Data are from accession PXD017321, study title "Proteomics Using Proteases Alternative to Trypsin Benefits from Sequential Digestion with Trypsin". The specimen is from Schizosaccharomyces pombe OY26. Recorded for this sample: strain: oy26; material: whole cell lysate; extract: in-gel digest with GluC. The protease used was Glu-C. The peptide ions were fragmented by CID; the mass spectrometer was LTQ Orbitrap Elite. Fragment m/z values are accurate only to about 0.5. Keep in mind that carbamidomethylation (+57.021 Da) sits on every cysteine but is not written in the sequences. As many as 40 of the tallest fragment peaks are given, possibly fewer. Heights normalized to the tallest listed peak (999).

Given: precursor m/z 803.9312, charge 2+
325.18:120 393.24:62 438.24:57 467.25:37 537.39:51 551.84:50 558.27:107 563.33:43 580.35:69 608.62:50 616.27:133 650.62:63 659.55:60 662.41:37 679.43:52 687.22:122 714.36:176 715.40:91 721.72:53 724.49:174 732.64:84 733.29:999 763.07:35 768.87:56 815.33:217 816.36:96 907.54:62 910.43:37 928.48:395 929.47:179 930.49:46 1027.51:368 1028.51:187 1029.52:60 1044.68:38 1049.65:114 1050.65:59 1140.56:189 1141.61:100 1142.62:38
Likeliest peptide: AAPNLLVLTRHGESE 99%
Molecular formula: C69H115N21O23
Theoretical neutral mass: 1605.8475 Da
Cleavages seen: 7 of 14
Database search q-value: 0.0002
Protein: Phosphoglycerate mutase (gpm1, P36623)
Annotated peaks: 467.25 [b5+], 558.27 [y5+], 563.33 [b6-NH3+], 580.35 [b6+], 662.41 [b7-NH3+], 679.43 [b7+], 714.36 [y6+], 715.40 [y6+ iso1], 733.29 [y13++], 815.33 [y7+], 816.36 [y7+ iso1], 910.43 [y8-H2O+], 928.48 [y8+], 929.47 [y8+ iso1], 1027.51 [y9+], 1028.51 [y9+ iso1], 1049.65 [b10+], 1050.65 [b10+ iso1], 1140.56 [y10+], 1141.61 [y10+ iso1]